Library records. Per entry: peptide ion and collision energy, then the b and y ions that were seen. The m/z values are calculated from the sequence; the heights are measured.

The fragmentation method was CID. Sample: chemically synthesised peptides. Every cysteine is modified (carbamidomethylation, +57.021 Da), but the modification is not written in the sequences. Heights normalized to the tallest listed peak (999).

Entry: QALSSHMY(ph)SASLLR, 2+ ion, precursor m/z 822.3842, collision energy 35
288.203	140	y2
313.187	60	b3
378.179	60	b7^2+
400.219	70	b4
401.287	170	y3
445.213	50	y7^2+
487.251	160	b5
488.319	340	y4
499.694	40	b8^2+
510.733	70	y8^2+
543.210	110	b9^2+
559.356	130	y5
578.728	140	b10^2+
579.262	599	y9^2+
622.778	400	y10^2+
624.310	50	b6
646.388	350	y6
666.294	999	y11^2+
678.786	110	b12^2+
722.836	719	y12^2+
735.328	130	b13^2+
755.350	230	b7
758.355	689	y13^2+
889.418	440	y7
998.380	120	b8
1020.458	360	y8
1085.412	140	b9
1156.449	120	b10
1157.517	280	y9
1243.481	10	b11
1244.549	130	y10
1331.581	220	y11
1356.565	30	b12
1444.665	30	y12
1469.649	120	b13
1515.703	20	y13

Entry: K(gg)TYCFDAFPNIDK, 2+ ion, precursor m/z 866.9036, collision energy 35
262.140	40	y2
344.193	80	b2
375.224	40	y3
489.267	80	y4
507.256	90	b3
586.320	999	y5
622.774	10	b9^2+
667.287	70	b4
733.388	260	y6
736.337	30	b11^2+
793.851	20	b12^2+
804.425	300	y7
814.355	130	b5
919.452	220	y8
929.382	190	b6
1000.419	170	b7
1066.520	220	y9
1147.488	759	b8
1226.551	260	y10
1244.541	20	b9
1358.583	30	b10
1389.614	390	y11
1471.667	120	b11
1490.662	60	y12
1586.694	60	b12

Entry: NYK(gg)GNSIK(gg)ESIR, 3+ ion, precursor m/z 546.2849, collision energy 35
175.119	80	y1
188.121	40	y3^2+
252.642	10	y4^2+
260.629	70	b3^2+
278.114	60	b2
288.203	100	y2
289.140	20	b4^2+
346.162	20	b5^2+
373.711	579	y5^2+
375.235	250	y3
389.678	100	b6^2+
430.253	250	y6^2+
446.220	110	b7^2+
473.769	240	y7^2+
504.278	749	y4
520.251	639	b3
530.791	330	y8^2+
559.302	559	y9^2+
567.289	150	b8^2+
577.273	80	b4
631.810	170	b9^2+
675.326	180	b10^2+
680.371	999	y10^2+
691.316	140	b5
731.868	120	b11^2+
746.416	819	y5
761.902	390	y11^2+
778.348	170	b6
859.500	70	y6
891.432	170	b7
946.532	40	y7

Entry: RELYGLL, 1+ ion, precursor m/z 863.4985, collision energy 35
286.151	20	b2
399.235	60	b3
465.271	20	y4
562.298	90	b4
578.355	30	y5
619.320	280	b5
707.397	30	y6
732.404	999	b6

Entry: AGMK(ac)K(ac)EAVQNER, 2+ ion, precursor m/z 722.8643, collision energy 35
260.106	20	b3
304.162	80	y2
400.702	10	b7^2+
418.204	360	y3
430.212	160	b4
546.263	999	y4
593.315	400	y9^2+
600.317	370	b5
645.331	490	y5
658.835	240	y10^2+
687.346	40	y11^2+
716.369	450	y6
729.360	140	b6
800.397	310	b7
845.411	859	y7
899.466	719	b8
1015.517	639	y8
1027.524	270	b9
1141.567	80	b10
1185.622	40	y9
1270.610	110	b11

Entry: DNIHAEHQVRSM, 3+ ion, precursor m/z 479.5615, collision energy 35
230.077	270	b2
237.090	20	y2
240.614	20	b4^2+
246.634	30	y4^2+
310.663	50	y5^2+
343.161	50	b3
379.192	270	y6^2+
393.191	120	y3
409.183	250	b7^2+
443.714	120	y7^2+
473.212	10	b8^2+
492.260	290	y4
522.747	60	b9^2+
547.762	999	y9^2+
551.257	130	b5
600.797	130	b10^2+
604.304	400	y10^2+
620.318	390	y5
644.313	80	b11^2+
661.325	30	y11^2+
680.300	70	b6
757.377	50	y6
817.359	70	b7
886.420	40	y7
957.457	30	y8

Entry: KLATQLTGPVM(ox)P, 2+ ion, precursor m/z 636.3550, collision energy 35
242.186	30	b2
313.223	61	b3
362.174	61	y3
414.271	182	b4
459.227	242	y4
505.306	30	b10^2+
516.249	726	y5
542.330	272	b5
578.823	212	b11^2+
617.296	848	y6
655.414	636	b6
730.380	333	y7
756.461	999	b7
813.483	272	b8
858.439	121	y8
910.536	61	b9
959.487	151	y9
1030.524	91	y10

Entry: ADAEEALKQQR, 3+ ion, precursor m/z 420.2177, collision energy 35
187.071	110	b2
258.108	20	b3
280.169	10	y4^2+
336.711	20	y5^2+
372.230	50	y6^2+
387.151	20	b4
414.709	10	b8^2+
431.236	20	y3
436.751	120	y7^2+
501.272	110	y8^2+
536.791	999	y9^2+
594.304	190	y10^2+